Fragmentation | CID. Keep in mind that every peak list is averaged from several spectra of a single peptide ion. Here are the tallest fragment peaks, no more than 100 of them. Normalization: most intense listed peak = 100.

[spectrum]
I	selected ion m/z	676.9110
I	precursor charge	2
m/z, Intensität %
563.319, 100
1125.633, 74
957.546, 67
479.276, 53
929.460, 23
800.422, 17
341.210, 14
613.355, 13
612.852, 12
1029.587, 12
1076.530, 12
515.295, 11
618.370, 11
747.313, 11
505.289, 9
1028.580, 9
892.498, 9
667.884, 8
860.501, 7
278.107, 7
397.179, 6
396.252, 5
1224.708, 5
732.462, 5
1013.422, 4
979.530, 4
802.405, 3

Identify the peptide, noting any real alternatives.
{"KVPAPEILSALSK": "99%"}

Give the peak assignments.
396.252 -> b4, 479.276 -> y9 2+, 505.289 -> y5, 563.319 -> y11 2+, 612.852 -> y12 2+, 613.355 -> y12 2+ M+1, 618.370 -> y6, 860.501 -> y8, 957.546 -> y9, 1028.580 -> y10, 1125.633 -> y11, 1224.708 -> y12